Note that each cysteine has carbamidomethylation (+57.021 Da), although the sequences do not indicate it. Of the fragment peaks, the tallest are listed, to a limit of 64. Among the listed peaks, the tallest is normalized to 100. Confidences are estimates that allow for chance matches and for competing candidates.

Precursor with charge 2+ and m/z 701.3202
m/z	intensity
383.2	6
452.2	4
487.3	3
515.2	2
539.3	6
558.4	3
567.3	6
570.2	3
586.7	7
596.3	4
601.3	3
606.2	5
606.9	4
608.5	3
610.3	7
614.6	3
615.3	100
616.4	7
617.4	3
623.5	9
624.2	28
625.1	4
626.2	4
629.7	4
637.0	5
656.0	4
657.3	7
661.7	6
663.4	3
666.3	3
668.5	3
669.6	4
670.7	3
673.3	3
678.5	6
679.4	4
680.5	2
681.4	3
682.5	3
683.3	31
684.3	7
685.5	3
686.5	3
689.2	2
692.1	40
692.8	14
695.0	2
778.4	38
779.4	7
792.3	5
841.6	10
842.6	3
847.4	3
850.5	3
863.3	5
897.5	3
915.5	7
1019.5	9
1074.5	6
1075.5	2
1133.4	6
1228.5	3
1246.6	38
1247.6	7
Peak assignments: y3 at 383.2 | b5 at 487.3 | y5 at 539.3 | a6 at 596.3 | b6-H2O at 606.2 | y6 at 610.3 | y12(2+) at 615.3 | b6 at 624.2 | b6+i at 625.1 | y7-H2O at 663.4 | y7 at 681.4 | precursor-H2O(2+) at 692.1 | y8 at 778.4 | y8+i at 779.4 | b8 at 792.3 | b9 at 863.3 | y9-H2O at 897.5 | y9 at 915.5 | b11 at 1019.5 | b12 at 1133.4 | b13-H2O at 1228.5 | b13 at 1246.6 | b13+i at 1247.6
Likeliest peptide: GDGPCHPAAGVNIH
Chance of being right: 99%
Elemental formula: C58H88N20O19S
Calculated monoisotopic mass: 1400.6255 Da
Precursor mass error: +0.2 ppm
Explained intensity: 62%
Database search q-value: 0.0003
Observed mass: 1400.626 Da

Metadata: Recorded for this sample: run type: standard; material: synthetic tryptic peptide pool. Spectra were recorded on Orbitrap Fusion ETD using CID fragmentation. Fragment tolerance: 0.5 m/z. Origin: chemical peptide synthesis.